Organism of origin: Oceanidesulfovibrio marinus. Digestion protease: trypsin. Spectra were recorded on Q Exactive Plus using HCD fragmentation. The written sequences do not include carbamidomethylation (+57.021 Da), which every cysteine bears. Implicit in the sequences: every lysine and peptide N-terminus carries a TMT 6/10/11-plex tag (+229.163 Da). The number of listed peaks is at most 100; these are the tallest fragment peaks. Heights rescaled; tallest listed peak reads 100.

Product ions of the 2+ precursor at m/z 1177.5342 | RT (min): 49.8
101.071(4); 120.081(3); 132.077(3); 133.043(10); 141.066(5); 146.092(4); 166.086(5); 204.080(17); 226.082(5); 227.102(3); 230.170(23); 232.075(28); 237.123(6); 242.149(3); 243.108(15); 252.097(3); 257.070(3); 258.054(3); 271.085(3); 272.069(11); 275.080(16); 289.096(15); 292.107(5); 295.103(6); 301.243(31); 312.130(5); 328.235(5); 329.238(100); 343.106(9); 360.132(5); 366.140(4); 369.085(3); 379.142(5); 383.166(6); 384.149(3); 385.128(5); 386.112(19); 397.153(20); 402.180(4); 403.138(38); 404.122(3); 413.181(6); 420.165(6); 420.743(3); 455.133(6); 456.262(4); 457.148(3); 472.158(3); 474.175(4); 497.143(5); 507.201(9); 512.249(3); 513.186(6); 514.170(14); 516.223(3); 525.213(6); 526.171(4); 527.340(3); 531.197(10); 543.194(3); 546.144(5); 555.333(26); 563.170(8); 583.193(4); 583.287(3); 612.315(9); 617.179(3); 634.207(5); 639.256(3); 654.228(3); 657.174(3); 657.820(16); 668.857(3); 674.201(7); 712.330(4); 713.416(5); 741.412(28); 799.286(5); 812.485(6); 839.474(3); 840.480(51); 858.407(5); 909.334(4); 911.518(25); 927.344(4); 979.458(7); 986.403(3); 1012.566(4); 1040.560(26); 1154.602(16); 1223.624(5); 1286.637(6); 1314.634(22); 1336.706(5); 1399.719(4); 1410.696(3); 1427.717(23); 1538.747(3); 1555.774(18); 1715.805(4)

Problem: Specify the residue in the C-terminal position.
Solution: Residue: phenylalanine (F).

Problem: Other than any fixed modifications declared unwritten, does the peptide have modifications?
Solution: No modifications to list.

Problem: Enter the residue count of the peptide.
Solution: Its length is 17 residues.

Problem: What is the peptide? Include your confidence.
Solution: VPEWVAENCIQCNQCAF
Probability correct: 99%
Close rivals: -

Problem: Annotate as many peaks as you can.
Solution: 329.238 is b1, 840.480 is b5, 403.138 is int QCN, 301.243 is a1, 232.075 is int CA, 741.412 is b4, 1040.560 is b7, 555.333 is b3, 911.518 is b6, 1427.717 is b10, 230.170 is tag ion, 1314.634 is b9, 397.153 is y3, 386.112 is int ENC-H2O, 1555.774 is b11, 204.080 is int CA-CO, 1154.602 is b8, 275.080 is int NC, 243.108 is int NQ, 289.096 is int QC, 133.043 is C(cam) immonium, 531.197 is int QCNQ, 507.201 is y4-H2O, 563.170 is int CNQC, 237.123 is y2, 812.485 is a5, 1286.637 is a9, 525.213 is y4, 413.181 is int PEW, 379.142 is y3-H2O, 713.416 is a4, 360.132 is int QCA, 166.086 is y1, 799.286 is y6, 402.180 is int CIQ, 474.175 is int NQCA, 927.344 is y7, 101.071 is Q immonium, 1715.805 is b12, 712.330 is int PEWVAE, 1012.566 is a7, 1399.719 is a10, 512.249 is int PEWV, 516.223 is int NCIQ, 404.122 is int ENC, 583.287 is int PEWVA, 120.081 is F immonium, 1410.696 is b10-NH3, 639.256 is y5, 1538.747 is b11-NH3, 242.149 is int IQ, 527.340 is a3, 227.102 is int PE

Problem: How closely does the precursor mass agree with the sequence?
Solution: We calculate m/z 1177.5319, so the error is +2.0 ppm.

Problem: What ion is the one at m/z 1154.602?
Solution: You are looking at b8 at m/z 1154.602, which corresponds to the first 8 residues (VPEWVAEN), charge 1+.

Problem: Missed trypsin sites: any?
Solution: None.

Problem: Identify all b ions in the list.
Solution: b1, b3, b4, b5, b6, b7, b8, b9, b10, b11 and b12.